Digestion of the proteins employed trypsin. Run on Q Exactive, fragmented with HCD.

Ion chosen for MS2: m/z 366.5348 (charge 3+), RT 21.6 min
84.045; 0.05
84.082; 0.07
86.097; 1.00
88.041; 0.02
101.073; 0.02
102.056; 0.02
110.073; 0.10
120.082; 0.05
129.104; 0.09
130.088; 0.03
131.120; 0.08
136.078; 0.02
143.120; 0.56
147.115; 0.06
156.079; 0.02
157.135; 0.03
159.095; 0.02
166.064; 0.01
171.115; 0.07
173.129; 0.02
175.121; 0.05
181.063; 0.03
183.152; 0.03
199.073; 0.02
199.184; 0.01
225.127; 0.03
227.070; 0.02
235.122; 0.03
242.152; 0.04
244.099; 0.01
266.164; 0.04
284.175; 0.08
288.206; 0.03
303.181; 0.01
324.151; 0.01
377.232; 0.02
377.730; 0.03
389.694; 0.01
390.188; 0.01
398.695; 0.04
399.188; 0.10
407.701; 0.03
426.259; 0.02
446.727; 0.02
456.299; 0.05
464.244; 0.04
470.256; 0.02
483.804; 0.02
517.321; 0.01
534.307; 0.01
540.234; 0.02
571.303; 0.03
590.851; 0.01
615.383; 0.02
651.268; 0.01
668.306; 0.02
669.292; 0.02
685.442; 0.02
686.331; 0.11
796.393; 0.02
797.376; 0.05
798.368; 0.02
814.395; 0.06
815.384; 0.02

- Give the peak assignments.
  imm L/I: 86.097
a2: 143.120
y5: 686.331
y6-17^2: 399.188
imm H: 110.073
y1-18: 129.104
y2: 284.175
b2: 171.115
imm K-17: 84.082
y1: 147.115
y6: 814.395
imm Q-17: 84.045
IQ internal: 242.152
y6-18^2: 398.695
y7^2: 464.244
y2-18: 266.164
y4: 571.303
y6^2: 407.701
y1-17: 130.088
imm D: 88.041
imm W: 159.095
y3: 470.256
imm Q: 101.073
WH internal: 324.151

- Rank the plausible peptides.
  GIIQDTWHK, confident, 99%

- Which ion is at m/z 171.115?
  It is b2 at m/z 171.115: the first 2 residues (GI), charge 1+.